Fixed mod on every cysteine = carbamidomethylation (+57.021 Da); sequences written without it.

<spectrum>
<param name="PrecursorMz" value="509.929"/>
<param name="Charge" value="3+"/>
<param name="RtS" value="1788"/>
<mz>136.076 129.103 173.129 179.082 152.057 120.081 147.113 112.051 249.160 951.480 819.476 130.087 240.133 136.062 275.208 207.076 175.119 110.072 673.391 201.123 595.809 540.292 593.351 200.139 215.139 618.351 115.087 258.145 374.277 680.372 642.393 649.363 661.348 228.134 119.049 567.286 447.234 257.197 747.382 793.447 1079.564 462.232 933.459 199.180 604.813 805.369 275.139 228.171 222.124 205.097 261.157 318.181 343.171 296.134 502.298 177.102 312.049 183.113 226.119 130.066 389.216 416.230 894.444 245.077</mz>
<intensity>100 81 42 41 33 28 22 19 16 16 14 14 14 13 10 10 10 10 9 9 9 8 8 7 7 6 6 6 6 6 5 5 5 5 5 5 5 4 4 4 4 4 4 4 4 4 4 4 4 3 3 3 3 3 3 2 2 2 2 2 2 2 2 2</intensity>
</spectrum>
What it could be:
* [Carbamyl]-YLEKGFEDEVKK	firm, 99%
Mods: carbamylation on the N-terminus
Bonds covered: 10 of 11
Source protein: eIF5-mimic protein 2 (BZW1, Q7L1Q6)
Location: 123-134
Observed mass: 1526.765 Da
Matched peaks: imm. Y (136.08); y1-H2O (129.10); a1 (179.08); imm. F (120.08); y1 (147.11); y8 (951.48); y1-NH3 (130.09); internal EK-H2O (240.13); y2 (275.21); b1 (207.08); y10-H2O²⁺ (595.81); y9²⁺ (540.29); y5 (618.35); internal EK (258.15); y3 (374.28); y11²⁺ (661.35); y2-H2O (257.20); y6 (747.38); y9 (1079.56); internal EKGF (462.23); y8-H2O (933.46); y10²⁺ (604.81); internal VK (228.17); internal GF (205.10); internal GF-CO (177.10); y7 (894.44); internal ED (245.08)

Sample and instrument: The sample comes from Homo sapiens. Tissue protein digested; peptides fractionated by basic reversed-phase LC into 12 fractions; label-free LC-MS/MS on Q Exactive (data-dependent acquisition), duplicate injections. Conditions of this sample: material: lung tissue; clinical group: lung squamous cell carcinoma tumor; method: label-free LC-MS/MS, Q Exactive, basic reversed-phase fractionation; fraction: bRPLC fraction 05. The peptides come from proteins digested with trypsin. Tandem mass spectra were obtained by HCD.